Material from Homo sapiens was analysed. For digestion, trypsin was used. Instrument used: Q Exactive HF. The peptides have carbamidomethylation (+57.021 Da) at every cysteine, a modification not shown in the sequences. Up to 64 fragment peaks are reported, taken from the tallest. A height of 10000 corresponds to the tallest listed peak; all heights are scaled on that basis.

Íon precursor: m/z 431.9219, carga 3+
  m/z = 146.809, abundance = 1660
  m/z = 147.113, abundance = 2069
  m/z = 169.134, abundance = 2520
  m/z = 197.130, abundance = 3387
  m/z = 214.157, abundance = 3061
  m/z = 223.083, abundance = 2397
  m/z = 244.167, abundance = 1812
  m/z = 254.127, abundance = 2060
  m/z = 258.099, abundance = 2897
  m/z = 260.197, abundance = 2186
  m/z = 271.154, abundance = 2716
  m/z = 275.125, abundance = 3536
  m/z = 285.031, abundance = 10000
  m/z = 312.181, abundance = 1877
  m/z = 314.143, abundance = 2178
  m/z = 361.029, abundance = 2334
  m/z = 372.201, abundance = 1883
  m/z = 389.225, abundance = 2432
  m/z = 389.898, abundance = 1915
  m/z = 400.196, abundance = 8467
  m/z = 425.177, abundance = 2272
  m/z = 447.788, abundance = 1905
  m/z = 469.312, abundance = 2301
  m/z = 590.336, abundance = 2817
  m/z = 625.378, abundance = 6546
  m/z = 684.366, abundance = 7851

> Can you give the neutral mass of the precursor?
It is 1292.744 Da, since (m/z − 1.00728) × 3 gives that value.

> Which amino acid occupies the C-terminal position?
Lysine, i.e. K.

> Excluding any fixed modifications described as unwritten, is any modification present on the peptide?
No modification to report.

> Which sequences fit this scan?
NRELRPQRPK, confident

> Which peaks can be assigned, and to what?
147.113 y1, 244.167 y2, 254.127 b2-NH3, 271.154 b2, 372.201 a3, 400.196 b3, 447.788 y7 2+, 625.378 y5